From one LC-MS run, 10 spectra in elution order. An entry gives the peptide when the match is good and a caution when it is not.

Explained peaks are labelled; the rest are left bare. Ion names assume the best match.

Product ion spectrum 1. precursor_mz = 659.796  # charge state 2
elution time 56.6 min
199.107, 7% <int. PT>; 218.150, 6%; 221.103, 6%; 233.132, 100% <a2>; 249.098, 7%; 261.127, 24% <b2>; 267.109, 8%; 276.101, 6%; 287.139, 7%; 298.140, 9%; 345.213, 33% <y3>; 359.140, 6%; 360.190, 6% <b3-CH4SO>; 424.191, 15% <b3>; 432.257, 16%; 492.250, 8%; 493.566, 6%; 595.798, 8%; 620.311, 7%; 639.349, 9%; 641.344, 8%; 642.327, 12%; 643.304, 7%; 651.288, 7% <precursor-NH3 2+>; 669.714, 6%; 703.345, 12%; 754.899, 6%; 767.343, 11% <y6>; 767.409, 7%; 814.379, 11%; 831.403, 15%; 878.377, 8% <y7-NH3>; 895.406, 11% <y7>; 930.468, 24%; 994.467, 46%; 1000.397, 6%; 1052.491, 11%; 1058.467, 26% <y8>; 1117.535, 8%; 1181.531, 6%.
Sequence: M[+15.9949]IYQM[+31.9898]QMPTK (0.25); alternatively M[+15.9949]IYQMQM[+31.9898]PTK (0.15)

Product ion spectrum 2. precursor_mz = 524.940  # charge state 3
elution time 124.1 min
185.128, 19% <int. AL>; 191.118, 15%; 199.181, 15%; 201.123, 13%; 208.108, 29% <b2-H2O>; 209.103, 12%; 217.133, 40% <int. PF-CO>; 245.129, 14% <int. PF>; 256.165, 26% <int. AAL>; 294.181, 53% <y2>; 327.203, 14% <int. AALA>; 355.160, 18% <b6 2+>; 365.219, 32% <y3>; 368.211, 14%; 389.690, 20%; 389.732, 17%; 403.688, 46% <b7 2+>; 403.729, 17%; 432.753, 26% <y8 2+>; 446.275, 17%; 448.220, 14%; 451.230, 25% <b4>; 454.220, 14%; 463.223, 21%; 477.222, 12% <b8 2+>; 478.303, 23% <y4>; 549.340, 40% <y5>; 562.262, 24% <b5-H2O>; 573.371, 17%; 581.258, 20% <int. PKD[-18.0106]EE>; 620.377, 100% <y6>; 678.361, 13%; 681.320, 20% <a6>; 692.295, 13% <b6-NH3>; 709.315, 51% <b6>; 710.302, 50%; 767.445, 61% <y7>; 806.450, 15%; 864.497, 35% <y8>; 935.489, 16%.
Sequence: QPKD[-18.0106]EEPFAALAFK (0.50); alternatively QPKDE[-18.0106]EPFAALAFK (0.20); alternatively QPKDEE[-18.0106]PFAALAFK (0.15)

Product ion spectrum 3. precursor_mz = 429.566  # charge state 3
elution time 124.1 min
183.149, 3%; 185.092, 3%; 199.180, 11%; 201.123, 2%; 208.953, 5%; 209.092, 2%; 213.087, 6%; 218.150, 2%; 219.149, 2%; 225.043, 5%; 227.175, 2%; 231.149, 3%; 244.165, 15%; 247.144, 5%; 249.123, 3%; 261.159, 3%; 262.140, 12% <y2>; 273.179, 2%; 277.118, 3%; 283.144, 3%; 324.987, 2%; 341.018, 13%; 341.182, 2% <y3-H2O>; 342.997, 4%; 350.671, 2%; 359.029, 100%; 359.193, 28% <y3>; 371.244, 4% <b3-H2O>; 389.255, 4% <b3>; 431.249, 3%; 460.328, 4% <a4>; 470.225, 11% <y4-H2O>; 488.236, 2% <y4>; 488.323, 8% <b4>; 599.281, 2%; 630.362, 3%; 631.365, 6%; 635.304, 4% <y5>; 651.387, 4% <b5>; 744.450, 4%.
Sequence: KLFVYFEPDK with an M+1 precursor (0.99)
Intensity explained: 28% | Backbone bonds with an ion: 6 of 9

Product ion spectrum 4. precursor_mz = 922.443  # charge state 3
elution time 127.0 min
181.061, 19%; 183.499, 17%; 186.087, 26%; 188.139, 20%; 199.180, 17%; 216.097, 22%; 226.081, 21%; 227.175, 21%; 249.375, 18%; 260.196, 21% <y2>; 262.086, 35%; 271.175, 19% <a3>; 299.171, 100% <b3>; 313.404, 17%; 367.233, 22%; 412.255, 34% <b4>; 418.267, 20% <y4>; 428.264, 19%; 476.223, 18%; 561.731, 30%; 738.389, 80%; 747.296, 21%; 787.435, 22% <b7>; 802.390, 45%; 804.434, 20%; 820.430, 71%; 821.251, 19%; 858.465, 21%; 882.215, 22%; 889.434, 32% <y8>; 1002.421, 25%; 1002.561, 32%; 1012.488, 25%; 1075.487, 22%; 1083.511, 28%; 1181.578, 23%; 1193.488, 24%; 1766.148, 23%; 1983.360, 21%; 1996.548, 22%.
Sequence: IGQIIFDPN[+0.9840]GEYANENVQDNNSALK with an M+1 precursor (0.60); alternatively IGQIIFDPNGEYAN[+0.9840]ENVQDNNSALK with an M+1 precursor (0.15); alternatively IGQIIFDPNGEYANEN[+0.9840]VQDNNSALK with an M+1 precursor (0.15)

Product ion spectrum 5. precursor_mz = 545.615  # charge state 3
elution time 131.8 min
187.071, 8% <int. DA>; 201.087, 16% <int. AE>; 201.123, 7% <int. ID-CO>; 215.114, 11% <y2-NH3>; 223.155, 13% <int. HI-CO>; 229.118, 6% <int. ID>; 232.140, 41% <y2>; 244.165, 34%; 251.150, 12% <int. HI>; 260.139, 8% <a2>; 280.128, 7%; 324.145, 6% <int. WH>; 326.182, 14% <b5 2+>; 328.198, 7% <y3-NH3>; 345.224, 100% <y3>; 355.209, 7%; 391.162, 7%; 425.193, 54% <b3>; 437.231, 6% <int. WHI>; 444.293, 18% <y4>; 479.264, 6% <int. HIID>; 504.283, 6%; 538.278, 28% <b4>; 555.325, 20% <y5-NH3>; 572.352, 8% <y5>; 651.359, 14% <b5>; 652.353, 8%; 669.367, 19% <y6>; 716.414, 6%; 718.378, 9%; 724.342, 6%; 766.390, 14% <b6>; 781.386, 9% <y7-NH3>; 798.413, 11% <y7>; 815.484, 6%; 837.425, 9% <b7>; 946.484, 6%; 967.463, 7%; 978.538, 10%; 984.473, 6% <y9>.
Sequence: TWHIIDAEN[-17.0265]QVLGR (0.70)

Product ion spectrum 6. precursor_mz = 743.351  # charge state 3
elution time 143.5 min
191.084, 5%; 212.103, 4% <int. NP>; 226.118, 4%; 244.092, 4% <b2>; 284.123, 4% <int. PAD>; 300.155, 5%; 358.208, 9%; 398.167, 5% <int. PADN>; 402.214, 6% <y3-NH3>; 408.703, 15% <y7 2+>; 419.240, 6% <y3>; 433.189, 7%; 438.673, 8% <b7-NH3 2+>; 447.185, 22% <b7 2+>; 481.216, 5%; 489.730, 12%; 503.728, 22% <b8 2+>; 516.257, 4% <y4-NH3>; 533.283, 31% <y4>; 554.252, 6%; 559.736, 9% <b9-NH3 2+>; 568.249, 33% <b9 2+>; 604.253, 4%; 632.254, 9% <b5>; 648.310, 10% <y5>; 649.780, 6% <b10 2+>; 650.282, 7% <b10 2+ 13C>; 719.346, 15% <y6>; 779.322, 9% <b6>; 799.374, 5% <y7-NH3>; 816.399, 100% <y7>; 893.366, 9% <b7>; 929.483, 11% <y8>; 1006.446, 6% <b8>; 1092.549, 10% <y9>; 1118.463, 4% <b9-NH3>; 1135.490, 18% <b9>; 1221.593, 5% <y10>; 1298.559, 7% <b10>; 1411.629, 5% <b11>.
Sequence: NENHHFNLEYLPADNPFR with an M+1 precursor (0.99)
Intensity explained: 88% | Backbone bonds with an ion: 12 of 17

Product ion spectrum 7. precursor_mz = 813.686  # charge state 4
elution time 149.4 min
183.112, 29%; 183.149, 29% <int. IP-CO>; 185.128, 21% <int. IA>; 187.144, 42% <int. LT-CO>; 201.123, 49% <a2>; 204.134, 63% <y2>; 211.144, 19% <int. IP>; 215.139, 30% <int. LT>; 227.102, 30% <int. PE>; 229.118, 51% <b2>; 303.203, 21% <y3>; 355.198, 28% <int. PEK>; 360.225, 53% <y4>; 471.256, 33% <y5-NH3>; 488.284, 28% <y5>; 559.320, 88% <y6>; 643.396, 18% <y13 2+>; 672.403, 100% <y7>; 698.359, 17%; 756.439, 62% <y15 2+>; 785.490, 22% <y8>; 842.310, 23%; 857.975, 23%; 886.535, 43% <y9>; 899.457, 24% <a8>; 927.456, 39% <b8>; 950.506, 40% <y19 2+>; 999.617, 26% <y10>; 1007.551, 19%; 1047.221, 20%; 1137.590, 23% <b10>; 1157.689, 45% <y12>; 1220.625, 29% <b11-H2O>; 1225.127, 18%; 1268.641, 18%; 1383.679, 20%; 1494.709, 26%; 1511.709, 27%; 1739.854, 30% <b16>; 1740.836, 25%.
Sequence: IDQN[+0.9840]GERIPLTIADSDPEKGTITIIAQGVGK with an M+1 precursor (0.85); alternatively IDQ[+0.9840]NGERIPLTIADSDPEKGTITIIAQGVGK with an M+1 precursor (0.05)
Intensity explained: 80% | Backbone bonds with an ion: 16 of 30

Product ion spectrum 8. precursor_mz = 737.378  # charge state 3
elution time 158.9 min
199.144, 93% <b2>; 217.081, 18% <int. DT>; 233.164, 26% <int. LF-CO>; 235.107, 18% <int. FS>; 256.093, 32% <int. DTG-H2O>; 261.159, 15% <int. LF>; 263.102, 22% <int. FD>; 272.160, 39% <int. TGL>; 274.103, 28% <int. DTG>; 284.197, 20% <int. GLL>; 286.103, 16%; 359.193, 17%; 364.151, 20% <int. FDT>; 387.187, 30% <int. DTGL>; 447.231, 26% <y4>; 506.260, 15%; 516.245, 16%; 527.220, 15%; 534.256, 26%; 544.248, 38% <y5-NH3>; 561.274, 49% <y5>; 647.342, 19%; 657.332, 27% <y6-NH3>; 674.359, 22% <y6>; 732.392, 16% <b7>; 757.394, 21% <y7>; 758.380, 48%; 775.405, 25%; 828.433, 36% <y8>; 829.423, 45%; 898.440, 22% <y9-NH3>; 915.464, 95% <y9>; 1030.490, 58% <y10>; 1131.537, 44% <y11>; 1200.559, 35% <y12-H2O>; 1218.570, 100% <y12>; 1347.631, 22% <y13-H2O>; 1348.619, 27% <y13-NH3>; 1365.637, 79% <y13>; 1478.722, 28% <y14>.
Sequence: VVFDTGLLFSTDSAT[-18.0106]LNANSR (0.85)
Intensity explained: 82% | Backbone bonds with an ion: 12 of 20

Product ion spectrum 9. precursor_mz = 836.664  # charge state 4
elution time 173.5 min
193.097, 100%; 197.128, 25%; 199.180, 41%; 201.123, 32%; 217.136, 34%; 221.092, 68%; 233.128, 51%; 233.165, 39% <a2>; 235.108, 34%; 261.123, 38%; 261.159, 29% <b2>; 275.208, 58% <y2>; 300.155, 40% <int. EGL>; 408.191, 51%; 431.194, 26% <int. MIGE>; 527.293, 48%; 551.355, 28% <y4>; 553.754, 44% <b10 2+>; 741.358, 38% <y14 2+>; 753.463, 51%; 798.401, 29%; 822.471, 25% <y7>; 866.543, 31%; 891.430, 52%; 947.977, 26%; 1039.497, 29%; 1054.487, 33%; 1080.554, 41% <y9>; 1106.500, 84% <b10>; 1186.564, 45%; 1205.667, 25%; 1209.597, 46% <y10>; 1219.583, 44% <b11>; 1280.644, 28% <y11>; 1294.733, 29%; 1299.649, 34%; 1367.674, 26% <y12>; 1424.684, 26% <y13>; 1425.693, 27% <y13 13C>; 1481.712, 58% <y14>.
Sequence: LFAKDDETEGLVMIGEIGGSAEEEAAEYIKK with an M+1 precursor (0.90)
Intensity explained: 44% | Backbone bonds with an ion: 12 of 30

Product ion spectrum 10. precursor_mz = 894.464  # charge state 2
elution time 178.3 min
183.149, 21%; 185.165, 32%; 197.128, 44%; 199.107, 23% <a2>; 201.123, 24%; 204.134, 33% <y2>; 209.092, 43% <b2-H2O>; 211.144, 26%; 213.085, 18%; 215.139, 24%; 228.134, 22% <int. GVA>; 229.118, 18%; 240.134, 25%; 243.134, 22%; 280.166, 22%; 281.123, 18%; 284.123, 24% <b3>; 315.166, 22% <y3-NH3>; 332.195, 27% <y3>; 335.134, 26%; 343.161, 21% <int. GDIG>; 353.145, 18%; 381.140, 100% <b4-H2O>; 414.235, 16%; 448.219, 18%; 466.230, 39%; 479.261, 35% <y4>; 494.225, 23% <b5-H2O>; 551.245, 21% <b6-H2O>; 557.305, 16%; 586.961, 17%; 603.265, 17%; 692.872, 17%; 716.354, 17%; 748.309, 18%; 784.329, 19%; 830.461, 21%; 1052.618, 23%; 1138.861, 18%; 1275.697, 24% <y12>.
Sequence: EPGDIGVADVIEIFQGK with an M+1 precursor (0.90)
Intensity explained: 41% | Backbone bonds with an ion: 5 of 16

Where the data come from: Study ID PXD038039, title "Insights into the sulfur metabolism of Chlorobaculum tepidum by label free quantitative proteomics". This sample is of Chlorobaculum tepidum TLS origin. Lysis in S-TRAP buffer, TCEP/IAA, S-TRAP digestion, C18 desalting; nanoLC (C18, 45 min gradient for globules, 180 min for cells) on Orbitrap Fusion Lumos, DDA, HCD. Recorded for this sample: material: whole cell lysate; time: 20 hours post incubation. Proteins were digested with trypsin. Fragmentation technique: HCD.